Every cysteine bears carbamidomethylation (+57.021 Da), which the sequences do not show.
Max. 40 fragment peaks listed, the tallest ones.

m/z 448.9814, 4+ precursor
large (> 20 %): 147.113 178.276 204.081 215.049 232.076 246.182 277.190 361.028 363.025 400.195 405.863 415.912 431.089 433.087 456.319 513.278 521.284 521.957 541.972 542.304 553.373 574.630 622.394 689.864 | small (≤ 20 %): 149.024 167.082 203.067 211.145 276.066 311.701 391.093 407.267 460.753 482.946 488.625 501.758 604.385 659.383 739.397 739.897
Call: ACDDKLNKKS[+79.9663]PPLVK, 0.99
Modifications: phosphorylation on S10
Calculated mass: 1791.8954 Da
Matched intensity: 40%
Measured neutral mass: 1791.896 Da
Order taken from the database: D4-S10, P12-L13
Fragment matches:
147.113 → y(1)
246.182 → y(2)
456.319 → y(4)
553.373 → y(5)
277.190 → y(5)++
482.946 → y(12)+++
521.284 → y(13)+++
574.630 → y(14)+++
232.076 → b(2)
622.394 → y(6)-H3PO4
311.701 → y(6)-H3PO4++
204.081 → a(2)
391.093 → int(CDD)
407.267 → int(PPLV)

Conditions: Species listed for the study: Saccharomyces cerevisiae and Homo sapiens. The sample: extract: phosphopeptides (Fe(III)-IMAC enrichment). The instrument was Orbitrap Fusion Lumos.